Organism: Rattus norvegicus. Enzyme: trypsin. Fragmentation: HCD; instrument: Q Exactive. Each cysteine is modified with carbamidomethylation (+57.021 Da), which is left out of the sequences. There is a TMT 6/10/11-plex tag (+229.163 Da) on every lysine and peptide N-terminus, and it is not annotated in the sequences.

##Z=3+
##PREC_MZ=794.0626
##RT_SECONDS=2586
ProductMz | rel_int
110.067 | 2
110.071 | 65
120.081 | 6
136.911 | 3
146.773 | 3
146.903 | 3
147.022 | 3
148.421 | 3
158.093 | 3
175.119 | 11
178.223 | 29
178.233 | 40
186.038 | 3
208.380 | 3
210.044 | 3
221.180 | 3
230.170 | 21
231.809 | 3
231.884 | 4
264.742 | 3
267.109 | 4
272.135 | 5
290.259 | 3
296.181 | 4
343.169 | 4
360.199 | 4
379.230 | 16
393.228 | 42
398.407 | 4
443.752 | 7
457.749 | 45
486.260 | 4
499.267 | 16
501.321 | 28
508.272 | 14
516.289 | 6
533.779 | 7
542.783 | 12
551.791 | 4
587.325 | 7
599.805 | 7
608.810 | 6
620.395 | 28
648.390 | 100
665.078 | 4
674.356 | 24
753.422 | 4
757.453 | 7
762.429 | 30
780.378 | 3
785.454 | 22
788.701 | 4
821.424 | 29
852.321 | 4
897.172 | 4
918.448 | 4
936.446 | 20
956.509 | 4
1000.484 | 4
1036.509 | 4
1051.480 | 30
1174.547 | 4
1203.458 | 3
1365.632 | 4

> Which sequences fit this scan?
LTGFHETSNIN[Deamidated]DFSAGVANR
Posterior probability: 99%

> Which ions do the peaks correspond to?
648.39: b4
110.07: imm. H
457.75: b6++
393.23: b5++
1051.48: y10
821.42: y8
620.40: a4
501.32: b3
674.36: y7
785.45: b5
230.17: whole tag
936.45: y9
508.27: b7++
542.78: b8-H2O++
175.12: y1
599.81: b9-H2O++
587.33: y6
757.45: a5
608.81: b9++
516.29: y5
120.08: imm. F
272.14: y2-NH3
360.20: y3
918.45: y9-H2O
551.79: b8++
267.11: internal-HE
1365.63: y13
343.17: y3-NH3
780.38: b12++
158.09: y1-NH3

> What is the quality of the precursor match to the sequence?
m/z (calc) = 794.0625; error = +0.1 ppm.

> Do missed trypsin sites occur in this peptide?
Missed cleavages: none.

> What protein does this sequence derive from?
Glutamine synthetase (Glul, P09606), residues 300 to 319.